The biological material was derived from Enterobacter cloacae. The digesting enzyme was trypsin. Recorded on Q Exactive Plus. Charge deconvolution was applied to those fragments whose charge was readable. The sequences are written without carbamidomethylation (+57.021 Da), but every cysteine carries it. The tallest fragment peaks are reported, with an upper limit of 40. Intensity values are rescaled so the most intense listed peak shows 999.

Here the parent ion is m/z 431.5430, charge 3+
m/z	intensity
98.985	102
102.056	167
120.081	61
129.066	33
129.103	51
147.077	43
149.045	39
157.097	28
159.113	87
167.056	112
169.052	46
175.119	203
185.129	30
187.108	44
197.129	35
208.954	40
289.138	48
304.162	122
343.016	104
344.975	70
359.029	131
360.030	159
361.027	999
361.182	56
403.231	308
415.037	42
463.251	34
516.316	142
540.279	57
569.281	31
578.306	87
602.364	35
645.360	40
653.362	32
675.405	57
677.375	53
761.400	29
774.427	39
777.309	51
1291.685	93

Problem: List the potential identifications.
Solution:
- CKTEEELVER, probability 99%

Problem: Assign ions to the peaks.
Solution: 403.23 [y3] | 175.12 [y1] | 102.06 [Imm-E] | 516.32 [y4] | 304.16 [y2] | 777.31 [b6] | 289.14 [b2] | 645.36 [y5]

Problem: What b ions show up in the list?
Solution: b2 and b6.

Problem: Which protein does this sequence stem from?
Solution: Bifunctional protein HldE (hldE, A0A7H8UCX4), residues 206 to 215.

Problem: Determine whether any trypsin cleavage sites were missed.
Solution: The peptide has 1, after K2.

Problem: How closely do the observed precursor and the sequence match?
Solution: The mass error is -0.5 ppm, as the calculated m/z is 431.5432.